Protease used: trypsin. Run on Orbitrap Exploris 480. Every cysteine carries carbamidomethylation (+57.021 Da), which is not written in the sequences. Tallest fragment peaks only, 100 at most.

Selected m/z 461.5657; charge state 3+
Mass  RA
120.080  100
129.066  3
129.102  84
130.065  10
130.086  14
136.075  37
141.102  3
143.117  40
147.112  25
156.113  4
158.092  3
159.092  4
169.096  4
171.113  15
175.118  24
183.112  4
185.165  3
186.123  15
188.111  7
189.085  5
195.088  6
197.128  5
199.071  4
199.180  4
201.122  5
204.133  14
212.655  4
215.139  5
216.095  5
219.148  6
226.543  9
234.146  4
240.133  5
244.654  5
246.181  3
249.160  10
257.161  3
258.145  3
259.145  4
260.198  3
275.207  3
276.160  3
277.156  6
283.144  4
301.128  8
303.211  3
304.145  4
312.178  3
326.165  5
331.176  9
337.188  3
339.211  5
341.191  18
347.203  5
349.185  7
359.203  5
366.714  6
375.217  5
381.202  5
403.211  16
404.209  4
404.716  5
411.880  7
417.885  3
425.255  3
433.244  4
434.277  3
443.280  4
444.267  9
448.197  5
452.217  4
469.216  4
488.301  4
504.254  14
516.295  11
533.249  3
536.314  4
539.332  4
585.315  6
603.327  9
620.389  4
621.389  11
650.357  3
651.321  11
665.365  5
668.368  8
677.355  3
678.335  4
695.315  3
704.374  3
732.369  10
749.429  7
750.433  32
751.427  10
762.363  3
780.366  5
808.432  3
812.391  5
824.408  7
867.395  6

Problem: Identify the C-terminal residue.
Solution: K, lysine.

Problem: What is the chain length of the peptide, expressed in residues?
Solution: 11 residues long.

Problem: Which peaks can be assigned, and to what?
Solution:
- y1 +K, 147.112
- y2 +G, 204.133
- y3 +H, 341.191
- y4 +Y, 504.254
- y5 +F, 651.321
- y5^2, 326.165
- y6 +E, 780.366
- y7 +S, 867.395
- b2 +M[Oxidation]R, 304.145
- b3 +V, 403.211
- b4 +L, 516.295
- b5 +S, 603.327
- b6 +E, 732.369
- y1-H2O, 129.102
- y1-NH3, 130.086
- y2-H2O, 186.123
- b3-CH4SO, 339.211
- b5-CH4SO, 539.332
- b5-H2O, 585.315
- b6-CH4SO, 668.368
- a3, 375.217
- a4, 488.301
- a6, 704.374
- internal FYH, 448.197
- imm(F), 120.080
- imm(Y), 136.075

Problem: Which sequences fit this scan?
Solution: M[Oxidation]RVLSEFYHGK
Certainty: firm, 99%
Next best: none close

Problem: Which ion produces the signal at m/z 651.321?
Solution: What appears at m/z 651.321 is y5, namely the last 5 residues (FYHGK), charge 1+.

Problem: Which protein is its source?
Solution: CRISPR system Cms endoribonuclease Csm3 (Ferpe_1552, H9UDM6), residues 59 to 69.

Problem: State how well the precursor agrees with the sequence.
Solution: The calculated m/z comes out at 461.5677, for an error of -4.3 ppm.